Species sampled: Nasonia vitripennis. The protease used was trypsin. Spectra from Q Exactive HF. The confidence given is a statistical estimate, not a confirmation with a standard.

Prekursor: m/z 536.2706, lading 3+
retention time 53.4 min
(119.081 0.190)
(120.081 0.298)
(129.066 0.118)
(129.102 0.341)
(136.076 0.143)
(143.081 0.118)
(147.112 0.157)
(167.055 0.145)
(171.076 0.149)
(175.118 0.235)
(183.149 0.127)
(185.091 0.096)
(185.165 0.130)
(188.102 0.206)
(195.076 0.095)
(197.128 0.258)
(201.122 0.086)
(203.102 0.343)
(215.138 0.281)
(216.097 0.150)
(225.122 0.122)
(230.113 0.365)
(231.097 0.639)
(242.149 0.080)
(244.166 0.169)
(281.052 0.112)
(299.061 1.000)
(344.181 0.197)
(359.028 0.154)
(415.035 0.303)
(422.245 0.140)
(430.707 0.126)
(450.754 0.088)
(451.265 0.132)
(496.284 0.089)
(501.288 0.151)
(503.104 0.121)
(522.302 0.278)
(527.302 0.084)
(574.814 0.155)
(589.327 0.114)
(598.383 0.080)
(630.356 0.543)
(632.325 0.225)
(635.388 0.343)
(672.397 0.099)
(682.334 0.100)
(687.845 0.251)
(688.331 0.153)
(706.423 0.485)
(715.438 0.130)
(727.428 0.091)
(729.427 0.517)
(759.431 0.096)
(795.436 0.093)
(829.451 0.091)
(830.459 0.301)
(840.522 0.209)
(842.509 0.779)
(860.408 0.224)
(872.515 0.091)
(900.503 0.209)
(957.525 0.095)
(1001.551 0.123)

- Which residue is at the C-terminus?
  The residue is arginine (R).

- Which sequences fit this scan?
  NTQDFTGHALALYR [0.99]

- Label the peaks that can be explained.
  175.118 y1, 451.265 y3, 522.302 y4, 635.388 y5, 706.423 y6, 422.245 y7++, 900.503 y8, 450.754 y8++, 1001.551 y9, 574.814 y10++, 632.325 y11++, 216.097 b2, 687.845 y12-NH3++, 188.102 a2, 120.081 F immonium, 136.076 Y immonium
Further peaks fit a co-eluting peptide: TELVEVNLR, 2+, precursor 536.80. Ions: 231.097 b2, 344.181 b3, 630.356 y5, 729.427 y6, 842.509 y7